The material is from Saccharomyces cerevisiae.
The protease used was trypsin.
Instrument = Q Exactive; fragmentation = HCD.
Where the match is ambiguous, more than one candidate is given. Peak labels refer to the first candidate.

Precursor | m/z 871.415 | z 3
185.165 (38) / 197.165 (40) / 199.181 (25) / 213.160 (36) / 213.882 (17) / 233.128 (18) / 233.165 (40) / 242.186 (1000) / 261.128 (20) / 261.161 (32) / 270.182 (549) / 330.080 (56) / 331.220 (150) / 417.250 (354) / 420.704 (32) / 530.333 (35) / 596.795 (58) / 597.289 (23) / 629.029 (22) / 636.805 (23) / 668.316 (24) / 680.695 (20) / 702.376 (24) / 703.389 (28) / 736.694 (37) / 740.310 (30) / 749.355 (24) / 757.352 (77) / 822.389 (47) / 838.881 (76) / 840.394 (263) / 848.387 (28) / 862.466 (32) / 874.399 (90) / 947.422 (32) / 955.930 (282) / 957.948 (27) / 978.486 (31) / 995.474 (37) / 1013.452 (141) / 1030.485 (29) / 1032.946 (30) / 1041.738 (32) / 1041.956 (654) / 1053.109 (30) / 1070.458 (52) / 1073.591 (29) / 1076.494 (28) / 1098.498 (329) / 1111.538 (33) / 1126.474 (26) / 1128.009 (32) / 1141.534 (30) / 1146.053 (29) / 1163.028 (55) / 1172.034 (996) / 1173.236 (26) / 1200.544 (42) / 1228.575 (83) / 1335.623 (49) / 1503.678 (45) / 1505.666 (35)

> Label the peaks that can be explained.
331.220 [y2 +RR], 840.394 [y7], 420.704 [y7^2+], 757.352 [y14^2+], 838.881 [y15^2+ +Y], 874.399 [y16^2+ +A], 955.930 [y17^2+ +Y], 1013.452 [y18^2+ +D], 1041.956 [y19^2+ +G], 1098.498 [y20^2+ +L], 1172.034 [y21^2+ +F], 1228.575 [y22^2+ +I], 270.182 [b2 +(cam)-VI], 417.250 [b3 +F], 530.333 [b4 +L], 822.389 [y7-H2O], 947.422 [y17-NH3^2+], 1032.946 [y19-H2O^2+], 1163.028 [y21-H2O^2+], 242.186 [a2], 233.165 [int. IF-CO], 261.161 [int. IF]

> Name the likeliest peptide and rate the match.
(cam)-VIFLGDYAYGGETTIDGYSSDRR, very likely, 85%